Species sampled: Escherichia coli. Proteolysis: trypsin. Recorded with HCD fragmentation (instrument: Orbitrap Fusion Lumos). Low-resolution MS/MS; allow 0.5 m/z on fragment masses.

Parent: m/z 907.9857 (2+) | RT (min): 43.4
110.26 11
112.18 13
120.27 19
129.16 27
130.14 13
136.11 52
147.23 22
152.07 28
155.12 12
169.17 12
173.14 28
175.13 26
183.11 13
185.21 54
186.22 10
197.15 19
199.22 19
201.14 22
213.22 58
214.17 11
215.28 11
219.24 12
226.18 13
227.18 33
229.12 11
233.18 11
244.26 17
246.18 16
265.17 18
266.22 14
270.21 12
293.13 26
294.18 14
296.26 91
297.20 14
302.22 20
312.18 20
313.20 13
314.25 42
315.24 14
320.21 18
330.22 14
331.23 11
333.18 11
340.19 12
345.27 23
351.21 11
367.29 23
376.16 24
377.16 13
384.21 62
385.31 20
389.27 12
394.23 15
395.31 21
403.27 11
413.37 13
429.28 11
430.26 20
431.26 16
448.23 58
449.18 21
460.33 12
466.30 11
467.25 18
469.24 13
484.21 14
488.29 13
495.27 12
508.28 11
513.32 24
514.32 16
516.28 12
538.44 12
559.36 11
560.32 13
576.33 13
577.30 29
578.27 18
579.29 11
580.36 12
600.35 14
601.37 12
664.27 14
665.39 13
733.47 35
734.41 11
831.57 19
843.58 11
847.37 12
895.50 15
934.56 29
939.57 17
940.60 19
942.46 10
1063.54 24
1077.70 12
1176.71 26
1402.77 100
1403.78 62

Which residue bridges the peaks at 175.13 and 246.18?
Subtraction gives 71.05, which matches the residue mass of alanine (A) (71.04).

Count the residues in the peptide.
Number of residues: 16.

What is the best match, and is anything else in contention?
VLTVPELESNPQYVAR
Confidence in the match: 0.99
Next best: none close

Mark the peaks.
175.13 is y1+, 246.18 is y2+, 345.27 is y3+, 508.28 is y4+, 733.47 is y6+, 847.37 is y7+, 934.56 is y8+, 1063.54 is y9+, 1176.71 is y10+, 1402.77 is y12+, 213.22 is b2+, 314.25 is b3+, 413.37 is b4+, 296.26 is b3-H2O+, 395.31 is b4-H2O+, 185.21 is a2+, 136.11 is Imm-Y, 1403.78 is y12+ isotope

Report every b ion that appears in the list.
b2, b3 and b4.